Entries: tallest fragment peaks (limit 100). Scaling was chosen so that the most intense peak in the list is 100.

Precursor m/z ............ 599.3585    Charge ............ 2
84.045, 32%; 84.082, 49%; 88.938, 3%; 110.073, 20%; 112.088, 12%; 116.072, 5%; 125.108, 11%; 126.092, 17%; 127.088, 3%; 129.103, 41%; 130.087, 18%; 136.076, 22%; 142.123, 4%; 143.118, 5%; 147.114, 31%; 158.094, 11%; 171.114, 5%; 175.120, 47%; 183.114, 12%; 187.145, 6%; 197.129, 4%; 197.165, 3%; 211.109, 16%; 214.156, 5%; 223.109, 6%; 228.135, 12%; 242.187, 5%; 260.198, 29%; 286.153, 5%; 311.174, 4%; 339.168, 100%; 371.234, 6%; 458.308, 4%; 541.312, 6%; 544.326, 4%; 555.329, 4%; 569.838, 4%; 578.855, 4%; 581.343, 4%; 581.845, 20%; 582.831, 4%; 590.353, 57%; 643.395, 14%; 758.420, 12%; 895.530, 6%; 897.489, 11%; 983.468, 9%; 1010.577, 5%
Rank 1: [Acetyl]-KLRDVLQQR 85%
Formula: C51H92N18O15
Bonds covered: 6 of 8
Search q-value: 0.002
Order not shown by the fragments: L2-R3, L6-Q7
Peak annotations:
84.05	immonium Q-NH3
84.08	immonium K-NH3
112.09	immonium R-NH3
143.12	a1
158.09	y1-NH3
171.11	b1
175.12	y1
286.15	y2-NH3
544.33	y4
555.33	b4
590.35	precursor-H2O²⁺
643.40	y5
758.42	y6
895.53	b7
897.49	y7-NH3
1010.58	y8-NH3

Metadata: Species of origin: Homo sapiens. Sample conditions: strain: HEK293T; material: mitochondrial lysate pull-down; treatment: bait: TRAP1 wild type. Enzyme used for proteolysis: trypsin. Spectra were acquired by HCD fragmentation; the instrument was Q Exactive.